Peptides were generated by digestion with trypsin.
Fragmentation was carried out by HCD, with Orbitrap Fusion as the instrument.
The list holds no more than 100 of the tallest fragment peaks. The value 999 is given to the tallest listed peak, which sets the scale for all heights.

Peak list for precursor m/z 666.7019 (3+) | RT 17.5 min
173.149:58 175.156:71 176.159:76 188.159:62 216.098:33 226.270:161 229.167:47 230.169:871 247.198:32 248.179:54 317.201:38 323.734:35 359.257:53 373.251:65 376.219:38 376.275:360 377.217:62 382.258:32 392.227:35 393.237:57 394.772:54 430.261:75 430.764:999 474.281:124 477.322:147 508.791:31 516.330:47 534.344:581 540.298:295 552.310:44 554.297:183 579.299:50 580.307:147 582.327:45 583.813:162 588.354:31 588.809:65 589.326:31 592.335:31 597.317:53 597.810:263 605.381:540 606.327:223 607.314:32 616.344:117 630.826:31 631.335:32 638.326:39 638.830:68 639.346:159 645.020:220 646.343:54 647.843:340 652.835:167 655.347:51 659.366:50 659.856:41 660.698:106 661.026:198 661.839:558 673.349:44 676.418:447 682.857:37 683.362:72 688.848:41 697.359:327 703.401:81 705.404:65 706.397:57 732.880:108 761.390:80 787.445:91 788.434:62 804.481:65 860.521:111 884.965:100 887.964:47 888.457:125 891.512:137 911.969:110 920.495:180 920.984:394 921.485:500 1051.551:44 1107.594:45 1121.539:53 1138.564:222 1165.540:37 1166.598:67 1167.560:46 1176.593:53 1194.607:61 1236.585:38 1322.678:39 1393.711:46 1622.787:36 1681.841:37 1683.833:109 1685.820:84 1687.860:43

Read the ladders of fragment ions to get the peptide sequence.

In neutral form, the 3+ precursor at m/z 666.7019 has a mass of 1997.084 Da.

Series: y; read from: C-terminus; start: water plus a proton (19.018):
y1 376.275: +357.257 = K(+229.16)
y2 477.322: +101.047 = T
y3 534.344: +57.022 = G
y4 605.381: +71.037 = A
y5 676.418: +71.037 = A
y6 804.481: +128.063 = Q
y7 891.512: +87.031 = S
y8 1051.551: +160.039 = C(+57.02)
y9 1138.564: +87.013 = S
Final y -> MH+: 859.53 = an open gap

Take a proton (1.007) as the start and read the b series from the N-terminus:
b1 317.201: +316.194 = S with the terminal +229.16
b? 860.521: +543.320 = tentatively K(+229.16) + W, order unknown
b? 1107.594: +247.073 = tentatively C(+57.02) + S, order unknown
b? 1194.607: +87.013 = S
b? 1322.678: +128.071 = Q
b? 1393.711: +71.033 = A

So far the sequence reads [TMT6plex]-S<543.320>SC[Carbamidomethyl]SQAAGTK[TMT6plex], with masses in place of the unread parts.

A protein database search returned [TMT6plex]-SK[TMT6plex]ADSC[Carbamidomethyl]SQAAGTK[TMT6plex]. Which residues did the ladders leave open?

Gap 543.320 -> K[TMT6plex]AD (543.322)
Whole peptide: calculated 1997.082 Da, measured 1997.084.

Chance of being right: 0.99
Peaks accounted for:
- 430.76: b4^2+
- 230.17: tag ion
- 534.34: y3
- 661.84: b8^2+
- 605.38: y4
- 676.42: y5
- 376.28: y1
- 697.36: b9^2+
- 597.81: b7^2+
- 1138.56: y9
- 661.03: prec-17^3+
- 554.30: b6^2+
- 652.84: b8-18^2+
- 477.32: y2
- 891.51: y7
- 474.28: b5^2+
- 860.52: b4
- 732.88: b10^2+
- 660.70: prec-18^3+
- 787.45: y6-17
- 761.39: b11^2+
- 804.48: y6
- 373.25: b3^2+
- 588.81: b7-18^2+
- 1194.61: b7
- 1176.59: b7-18
- 1121.54: y9-17
- 516.33: y3-18
- 1393.71: b9
- 1107.59: b6
- 1051.55: y8
- 688.85: b9-17^2+
- 1322.68: b8
- 317.20: b1
- 216.10: SQ internal
- 588.35: y4-17